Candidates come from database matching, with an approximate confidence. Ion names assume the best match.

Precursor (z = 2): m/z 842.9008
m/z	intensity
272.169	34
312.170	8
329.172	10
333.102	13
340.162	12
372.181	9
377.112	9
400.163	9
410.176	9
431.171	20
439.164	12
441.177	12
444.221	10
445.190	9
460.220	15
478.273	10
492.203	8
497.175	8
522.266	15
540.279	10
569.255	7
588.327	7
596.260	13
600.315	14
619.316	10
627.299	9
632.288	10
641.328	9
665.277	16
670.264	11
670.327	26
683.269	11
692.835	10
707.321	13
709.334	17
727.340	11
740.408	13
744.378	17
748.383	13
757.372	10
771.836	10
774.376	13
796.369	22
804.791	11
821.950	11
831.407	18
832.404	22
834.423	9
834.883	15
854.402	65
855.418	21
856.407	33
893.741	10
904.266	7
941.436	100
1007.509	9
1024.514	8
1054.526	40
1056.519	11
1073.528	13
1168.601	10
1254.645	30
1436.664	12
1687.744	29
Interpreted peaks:
- 272.169: y2
- 444.221: y4
- 670.327: y6
- 854.402: y8
- 941.436: y9
- 1054.526: y10
- 1254.645: y12
- 757.372: y14^2
- 431.171: b4
- 744.378: b7
- 831.407: b8
- 619.316: y12-NH3^2
- 727.340: b7-NH3
Candidate sequences:
1. GNC(cam)VSLLSPSPEGDPR | 0.99
Monoisotopic mass: 1683.7886 Da | Precursor error: -0.9 ppm | Intensity explained: 38% | Backbone bonds with an ion: 8 of 15 | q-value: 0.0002 | Protein match: Endoglin (ENG, P17813)

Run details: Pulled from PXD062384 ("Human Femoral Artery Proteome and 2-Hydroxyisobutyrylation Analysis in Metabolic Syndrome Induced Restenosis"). The sample was obtained from Homo sapiens. The proteins had been digested by trypsin. For these measurements the instrument was timsTOF Pro. Processing: isotope clusters collapsed and converted to charge 1; other peaks left as measured.